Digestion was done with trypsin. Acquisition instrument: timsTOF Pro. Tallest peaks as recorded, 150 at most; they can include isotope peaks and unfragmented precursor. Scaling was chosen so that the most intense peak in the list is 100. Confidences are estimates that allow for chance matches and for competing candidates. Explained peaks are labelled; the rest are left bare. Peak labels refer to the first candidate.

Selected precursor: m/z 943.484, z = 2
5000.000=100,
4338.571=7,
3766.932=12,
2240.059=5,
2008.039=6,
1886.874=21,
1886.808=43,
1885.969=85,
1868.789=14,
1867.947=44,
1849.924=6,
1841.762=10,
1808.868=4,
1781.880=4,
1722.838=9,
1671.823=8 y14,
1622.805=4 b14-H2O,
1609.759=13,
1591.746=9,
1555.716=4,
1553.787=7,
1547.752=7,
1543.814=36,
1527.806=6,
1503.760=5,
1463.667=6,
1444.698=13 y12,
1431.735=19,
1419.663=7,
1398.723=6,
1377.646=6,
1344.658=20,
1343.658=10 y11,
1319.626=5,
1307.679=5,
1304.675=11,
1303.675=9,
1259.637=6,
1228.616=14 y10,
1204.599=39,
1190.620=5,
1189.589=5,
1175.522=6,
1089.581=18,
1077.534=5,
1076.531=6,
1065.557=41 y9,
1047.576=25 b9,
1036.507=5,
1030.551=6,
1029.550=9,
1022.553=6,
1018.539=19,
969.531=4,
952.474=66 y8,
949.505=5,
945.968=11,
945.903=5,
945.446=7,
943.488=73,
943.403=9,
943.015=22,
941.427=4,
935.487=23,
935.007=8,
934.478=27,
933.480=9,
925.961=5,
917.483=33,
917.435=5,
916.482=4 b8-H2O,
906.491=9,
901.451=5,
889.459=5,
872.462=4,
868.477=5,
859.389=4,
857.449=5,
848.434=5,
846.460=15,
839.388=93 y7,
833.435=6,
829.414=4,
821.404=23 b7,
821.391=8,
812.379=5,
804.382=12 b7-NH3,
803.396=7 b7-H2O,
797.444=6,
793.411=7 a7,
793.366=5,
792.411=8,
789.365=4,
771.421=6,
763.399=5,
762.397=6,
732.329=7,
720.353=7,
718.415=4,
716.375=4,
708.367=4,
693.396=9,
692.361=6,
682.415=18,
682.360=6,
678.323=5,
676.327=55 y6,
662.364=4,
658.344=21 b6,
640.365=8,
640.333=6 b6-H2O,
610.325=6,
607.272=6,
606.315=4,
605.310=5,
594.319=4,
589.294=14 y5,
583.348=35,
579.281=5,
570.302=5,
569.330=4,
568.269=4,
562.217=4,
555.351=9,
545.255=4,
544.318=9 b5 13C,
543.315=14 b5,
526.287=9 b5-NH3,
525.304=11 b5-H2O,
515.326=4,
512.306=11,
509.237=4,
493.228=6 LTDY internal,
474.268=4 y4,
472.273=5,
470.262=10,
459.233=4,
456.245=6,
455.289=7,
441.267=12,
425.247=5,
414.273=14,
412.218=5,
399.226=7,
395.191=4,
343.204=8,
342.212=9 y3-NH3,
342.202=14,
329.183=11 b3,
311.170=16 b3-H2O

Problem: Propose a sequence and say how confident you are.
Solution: LTNLTDYLIYSDDLAR (prob. 0.99)

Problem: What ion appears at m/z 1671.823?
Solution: Peak m/z 1671.823 -> y14: the last 14 residues (NLTDYLIYSDDLAR), charge 1+.